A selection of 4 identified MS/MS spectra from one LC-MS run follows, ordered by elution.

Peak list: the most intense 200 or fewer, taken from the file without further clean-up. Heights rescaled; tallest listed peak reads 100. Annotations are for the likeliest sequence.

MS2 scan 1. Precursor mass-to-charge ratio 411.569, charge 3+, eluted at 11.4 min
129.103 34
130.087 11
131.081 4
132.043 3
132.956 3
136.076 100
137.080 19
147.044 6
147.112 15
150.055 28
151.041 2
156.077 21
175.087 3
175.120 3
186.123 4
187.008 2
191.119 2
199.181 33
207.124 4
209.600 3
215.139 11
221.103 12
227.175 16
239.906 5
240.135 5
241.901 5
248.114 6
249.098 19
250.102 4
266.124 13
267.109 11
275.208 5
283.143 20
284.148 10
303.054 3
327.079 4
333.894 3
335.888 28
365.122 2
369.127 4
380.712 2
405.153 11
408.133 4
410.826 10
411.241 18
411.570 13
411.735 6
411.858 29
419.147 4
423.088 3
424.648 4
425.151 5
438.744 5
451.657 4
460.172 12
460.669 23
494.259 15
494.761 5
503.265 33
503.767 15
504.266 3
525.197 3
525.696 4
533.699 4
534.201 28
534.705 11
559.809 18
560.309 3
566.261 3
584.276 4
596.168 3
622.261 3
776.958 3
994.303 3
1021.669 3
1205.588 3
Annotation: 147.112 is y1 | 275.208 is y2 | 438.744 is y8^2+ | 503.265 is y9^2+ | 559.809 is y10^2+ | 227.175 is b2 | 129.103 is y1-18 | 130.087 is y1-17 | 494.259 is y9-18^2+ | 199.181 is a2 | 494.761 is y9-18^2+ isotope | 503.767 is y9^2+ isotope | 504.266 is y9^2+ 2nd isotope | 560.309 is y10^2+ isotope
Likeliest peptide: LLESAGKEEKK picked at isotope +1
Conf.: 99%
Theoretical neutral mass: 1230.6820 Da | Explained intensity: 26% | Protein match: ATP synthase F(1) complex catalytic subunit beta, mitochondrial (atp5f1b, Q55CS9) | Location: 573-583

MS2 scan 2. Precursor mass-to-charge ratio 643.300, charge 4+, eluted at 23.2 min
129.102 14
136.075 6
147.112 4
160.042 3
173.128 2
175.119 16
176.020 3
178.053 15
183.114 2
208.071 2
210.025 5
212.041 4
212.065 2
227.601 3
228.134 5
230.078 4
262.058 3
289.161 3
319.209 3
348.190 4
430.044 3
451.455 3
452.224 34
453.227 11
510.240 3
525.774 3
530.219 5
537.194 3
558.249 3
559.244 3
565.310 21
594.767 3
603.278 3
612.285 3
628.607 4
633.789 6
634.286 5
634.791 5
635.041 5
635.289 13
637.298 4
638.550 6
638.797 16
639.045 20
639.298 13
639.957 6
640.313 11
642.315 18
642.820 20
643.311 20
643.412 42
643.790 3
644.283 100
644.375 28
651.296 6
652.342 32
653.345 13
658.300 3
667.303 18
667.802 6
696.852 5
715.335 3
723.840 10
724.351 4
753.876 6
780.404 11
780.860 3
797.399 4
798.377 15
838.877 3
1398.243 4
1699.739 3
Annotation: 175.119 is y1 | 289.161 is y2 | 452.224 is y3 | 565.310 is y4 | 652.342 is y5 | 780.404 is y6 | 667.303 is b11^2+ | 723.840 is b12^2+ | 780.860 is b13^2+ | 559.244 is b14^3+ | 639.957 is b16^3+ | 558.249 is b9-17^2+ | 658.300 is b11-18^2+ | 715.335 is b12-17^2+ | 638.550 is prec-18^4+ | 638.797 is prec-17^4+ | 228.134 is NI internal | 230.078 is DN internal | 136.075 is imm(Y) | 453.227 is y3 isotope | 639.045 is prec-17^4+ isotope | 639.298 is prec-17^4+ 2nd isotope | 653.345 is y5 isotope | 667.802 is b11^2+ isotope
Likeliest peptide: RKQFDDNNNSNINDNQSIYNR picked at isotope +1
Conf.: 98%
Theoretical neutral mass: 2568.1702 Da | Explained intensity: 38% | Protein match: Nuclear pore complex protein DDB_G0274915 (DDB_G0274915, Q555D2) | Location: 324-344

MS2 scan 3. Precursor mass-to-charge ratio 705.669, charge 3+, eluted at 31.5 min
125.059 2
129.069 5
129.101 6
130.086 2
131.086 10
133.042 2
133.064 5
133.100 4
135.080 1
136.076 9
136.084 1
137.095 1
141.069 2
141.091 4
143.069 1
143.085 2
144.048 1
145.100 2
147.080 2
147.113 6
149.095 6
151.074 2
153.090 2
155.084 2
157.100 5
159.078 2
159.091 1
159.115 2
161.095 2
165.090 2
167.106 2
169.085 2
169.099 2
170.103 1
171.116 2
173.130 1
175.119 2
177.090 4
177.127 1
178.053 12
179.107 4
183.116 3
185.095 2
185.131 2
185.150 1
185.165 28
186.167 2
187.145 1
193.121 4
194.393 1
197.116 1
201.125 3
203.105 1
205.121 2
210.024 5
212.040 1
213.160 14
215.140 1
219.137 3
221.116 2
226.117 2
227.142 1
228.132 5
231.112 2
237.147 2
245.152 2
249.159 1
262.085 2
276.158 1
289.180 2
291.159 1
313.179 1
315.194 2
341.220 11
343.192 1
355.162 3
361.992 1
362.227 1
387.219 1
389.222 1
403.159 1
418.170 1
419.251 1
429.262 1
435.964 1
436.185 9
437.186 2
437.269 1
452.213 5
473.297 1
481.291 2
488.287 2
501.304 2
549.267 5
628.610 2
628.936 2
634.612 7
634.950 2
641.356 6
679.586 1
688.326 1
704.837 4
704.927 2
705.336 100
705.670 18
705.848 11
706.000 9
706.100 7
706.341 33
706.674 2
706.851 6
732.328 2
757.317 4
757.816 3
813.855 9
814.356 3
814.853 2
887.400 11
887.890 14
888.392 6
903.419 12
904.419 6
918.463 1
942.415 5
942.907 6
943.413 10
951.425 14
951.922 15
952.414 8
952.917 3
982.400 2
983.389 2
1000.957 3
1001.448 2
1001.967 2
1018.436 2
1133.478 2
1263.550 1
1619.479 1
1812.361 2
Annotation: 147.113 is y1 | 276.158 is y2 | 436.185 is y3 | 549.267 is y4 | 903.419 is y7 | 452.213 is y7^2+ | 1018.436 is y8 | 1133.478 is y9 | 757.317 is y12^2+ | 813.855 is y13^2+ | 887.400 is y14^2+ | 951.425 is y15^2+ | 634.612 is y15^3+ | 1000.957 is y16^2+ | 213.160 is b2 | 341.220 is b3 | 488.287 is b4 | 129.101 is y1-18 | 130.086 is y1-17 | 418.170 is y3-18 | 942.415 is y15-18^2+ | 942.907 is y15-17^2+ | 185.165 is a2 | 705.336 is prec^3+ | 355.162 is PQE internal | 133.042 is imm(C(cam)) | 186.167 is a2 isotope | 437.186 is y3 isotope | 634.950 is y15^3+ isotope | 705.670 is prec^3+ isotope | 706.000 is prec^3+ 2nd isotope | 757.816 is y12^2+ isotope | 814.356 is y13^2+ isotope | 814.853 is y13^2+ 2nd isotope | 904.419 is y7 isotope | 943.413 is y15-17^2+ isotope | 951.922 is y15^2+ isotope
Likeliest peptide: IVQFIENHDDPQEIC[Carbamidomethyl]EK picked at isotope +1
Conf.: 99%
Theoretical neutral mass: 2112.9786 Da | Explained intensity: 52%

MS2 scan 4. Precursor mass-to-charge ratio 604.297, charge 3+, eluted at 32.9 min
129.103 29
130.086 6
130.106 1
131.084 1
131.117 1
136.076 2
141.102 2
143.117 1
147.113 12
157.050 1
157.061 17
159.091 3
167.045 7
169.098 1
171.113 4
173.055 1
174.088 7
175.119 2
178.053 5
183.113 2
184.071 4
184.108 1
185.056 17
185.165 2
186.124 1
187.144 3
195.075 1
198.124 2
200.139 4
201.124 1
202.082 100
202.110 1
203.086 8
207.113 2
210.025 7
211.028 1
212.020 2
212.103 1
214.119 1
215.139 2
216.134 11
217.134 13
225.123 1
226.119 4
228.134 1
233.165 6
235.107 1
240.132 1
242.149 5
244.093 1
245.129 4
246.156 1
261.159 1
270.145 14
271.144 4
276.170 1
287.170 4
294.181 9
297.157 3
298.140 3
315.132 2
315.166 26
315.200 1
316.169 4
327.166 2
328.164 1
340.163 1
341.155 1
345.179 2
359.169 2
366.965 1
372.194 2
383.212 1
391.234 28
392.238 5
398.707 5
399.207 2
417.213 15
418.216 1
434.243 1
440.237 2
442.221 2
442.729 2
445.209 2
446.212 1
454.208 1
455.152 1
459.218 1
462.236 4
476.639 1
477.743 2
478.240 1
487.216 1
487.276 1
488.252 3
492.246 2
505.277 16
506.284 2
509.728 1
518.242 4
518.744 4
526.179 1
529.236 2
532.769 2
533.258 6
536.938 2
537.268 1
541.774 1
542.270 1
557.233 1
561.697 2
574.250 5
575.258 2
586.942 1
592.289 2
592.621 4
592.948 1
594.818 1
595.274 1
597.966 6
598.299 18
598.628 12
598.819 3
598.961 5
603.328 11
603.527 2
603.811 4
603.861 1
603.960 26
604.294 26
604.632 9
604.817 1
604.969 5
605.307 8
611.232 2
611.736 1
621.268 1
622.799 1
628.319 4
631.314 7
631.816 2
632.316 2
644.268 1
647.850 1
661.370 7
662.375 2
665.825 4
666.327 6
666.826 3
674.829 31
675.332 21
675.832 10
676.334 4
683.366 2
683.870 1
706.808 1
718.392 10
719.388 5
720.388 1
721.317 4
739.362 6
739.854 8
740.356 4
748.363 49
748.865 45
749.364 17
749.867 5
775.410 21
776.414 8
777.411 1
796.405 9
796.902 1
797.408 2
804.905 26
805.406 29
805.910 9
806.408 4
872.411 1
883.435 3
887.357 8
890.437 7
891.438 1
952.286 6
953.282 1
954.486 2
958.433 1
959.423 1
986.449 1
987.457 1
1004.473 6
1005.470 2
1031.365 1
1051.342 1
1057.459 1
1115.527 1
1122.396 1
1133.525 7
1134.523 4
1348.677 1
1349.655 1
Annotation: 147.113 is y1 | 294.181 is y2 | 391.234 is y3 | 505.277 is y4 | 661.370 is y6 | 718.392 is y7 | 775.410 is y8 | 890.437 is y9 | 1004.473 is y10 | 1133.525 is y11 | 631.314 is y12^2+ | 674.829 is y13^2+ | 748.363 is y14^2+ | 804.905 is y15^2+ | 536.938 is y15^3+ | 202.082 is b2 | 315.166 is b3 | 462.236 is b4 | 518.242 is b9^2+ | 129.103 is y1-18 | 130.086 is y1-17 | 276.170 is y2-18 | 488.252 is y4-17 | 987.457 is y10-17 | 622.799 is y12-17^2+ | 665.825 is y13-18^2+ | 739.362 is y14-18^2+ | 739.854 is y14-17^2+ | 184.071 is b2-18 | 185.056 is b2-17 | 297.157 is b3-18 | 298.140 is b3-17 | 445.209 is b4-17 | 509.728 is b9-17^2+ | 174.088 is a2 | 287.170 is a3 | 434.243 is a4 | 597.966 is prec-18^3+ | 603.960 is prec^3+ | 173.055 is DG internal | 184.108 is NP-28 internal | 186.124 is VN-28 internal | 198.124 is SK-18 internal | 200.139 is NL-28 internal | 207.113 is FS-28 internal | 212.103 is NP internal | 214.119 is VN internal | 216.134 is SK internal | 217.134 is PF-28 internal | 228.134 is NL internal | 233.165 is LF-28 internal | 235.107 is FS internal | 244.093 is EN internal | 245.129 is PF internal | 261.159 is LF internal | 327.166 is SKE-18 internal | 328.164 is GGVN internal | 345.179 is SKE internal | 459.218 is SKEN internal | 487.216 is KEND internal | 492.246 is FSKE internal | 130.106 is y1-18 isotope | 203.086 is b2 isotope | 316.169 is b3 isotope | 392.238 is y3 isotope | 506.284 is y4 isotope | 518.744 is b9^2+ isotope | 537.268 is y15^3+ isotope | 598.299 is prec-18^3+ isotope | 598.628 is prec-18^3+ 2nd isotope | 598.961 is prec-18^3+ 3rd isotope | 604.294 is prec^3+ isotope | 604.632 is prec^3+ 2nd isotope | 604.969 is prec^3+ 3rd isotope | 631.816 is y12^2+ isotope | 632.316 is y12^2+ 2nd isotope | 662.375 is y6 isotope | 666.327 is y13-18^2+ isotope | 666.826 is y13-18^2+ 2nd isotope | 675.332 is y13^2+ isotope | 675.832 is y13^2+ 2nd isotope | 676.334 is y13^2+ 3rd isotope | 740.356 is y14-17^2+ isotope | 748.865 is y14^2+ isotope | 749.364 is y14^2+ 2nd isotope | 749.867 is y14^2+ 3rd isotope | 776.414 is y8 isotope | 777.411 is y8 2nd isotope | 805.406 is y15^2+ isotope | 805.910 is y15^2+ 2nd isotope | 806.408 is y15^2+ 3rd isotope | 891.438 is y9 isotope | 1005.470 is y10 isotope | 1134.523 is y11 isotope
Likeliest peptide: SNLFSKENDGGGVNPFK picked at isotope +1
Conf.: 99%
Theoretical neutral mass: 1808.8693 Da | Explained intensity: 75% | Protein match: Nuclear pore complex protein DDB_G0274915 (DDB_G0274915, Q555D2) | Location: 624-640

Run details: Sample source (organism): Dictyostelium discoideum. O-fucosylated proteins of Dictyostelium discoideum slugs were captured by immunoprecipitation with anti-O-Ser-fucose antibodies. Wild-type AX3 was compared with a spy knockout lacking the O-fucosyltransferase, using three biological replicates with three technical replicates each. Experimental condition: strain: AX3; genotype: wild type; treatment: immunoprecipitation with anti-O-Ser-fucose antibody; extract: anti-FOS immunoprecipitate. Proteins were cut into peptides with trypsin. How were the spectra acquired? On Q Exactive Plus, using HCD.